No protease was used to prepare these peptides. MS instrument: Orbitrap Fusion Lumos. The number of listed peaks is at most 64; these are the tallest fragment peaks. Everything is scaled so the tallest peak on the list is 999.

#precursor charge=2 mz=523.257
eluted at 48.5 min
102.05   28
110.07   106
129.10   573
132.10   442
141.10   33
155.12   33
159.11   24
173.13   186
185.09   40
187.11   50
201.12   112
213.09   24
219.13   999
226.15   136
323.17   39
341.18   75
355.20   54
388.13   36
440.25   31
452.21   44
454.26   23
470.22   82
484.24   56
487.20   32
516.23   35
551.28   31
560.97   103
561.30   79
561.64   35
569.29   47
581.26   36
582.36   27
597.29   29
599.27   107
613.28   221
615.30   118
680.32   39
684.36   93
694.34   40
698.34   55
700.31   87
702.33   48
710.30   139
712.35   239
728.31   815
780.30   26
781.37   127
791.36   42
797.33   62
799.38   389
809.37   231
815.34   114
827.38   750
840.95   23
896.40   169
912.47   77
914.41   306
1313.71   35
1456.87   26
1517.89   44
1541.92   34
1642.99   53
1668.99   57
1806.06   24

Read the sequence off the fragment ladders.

At charge 2+, a precursor m/z of 523.257 gives a neutral mass of 1044.499 Da.

b ladder, read from the N-terminal end, beginning with a proton (1.007):
b2 213.09: +212.08 = a gap consistent with D + P
b3 341.18: +128.09 = K
b4 470.22: +129.04 = E
b5 599.27: +129.05 = E
b6 728.31: +129.04 = E
b7 827.38: +99.07 = V
b8 914.41: +87.03 = S
Gap between the last b ion and the whole peptide (MH+, less water): 113.09 = L/I

From these steps alone: <212.08>KEEEVSL. Mass does not tell L from I, so L stands for either.

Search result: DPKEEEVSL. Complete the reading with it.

212.08 = DP (calculated 212.080)
Calculated mass 1044.498 Da; observed 1044.499 Da.

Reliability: firm, 99%
Ion assignments:
102.05 → immonium E
132.10 → y(1)
159.11 → internal-VS-CO
185.09 → a(2)
187.11 → internal-VS
201.12 → y(2)-H2O
213.09 → b(2)
219.13 → y(2)
226.15 → internal-PK
323.17 → b(3)-H2O
341.18 → b(3)
355.20 → internal-PKE
388.13 → internal-EEE
452.21 → b(4)-H2O
470.22 → b(4)
484.24 → internal-PKEE
487.20 → internal-EEEV
516.23 → internal-KEEE
581.26 → b(5)-H2O
599.27 → b(5)
613.28 → internal-PKEEE
700.31 → a(6)
710.30 → b(6)-H2O
712.35 → internal-PKEEEV
728.31 → b(6)
799.38 → a(7)
809.37 → b(7)-H2O
827.38 → b(7)
896.40 → b(8)-H2O
912.47 → y(8)-H2O
914.41 → b(8)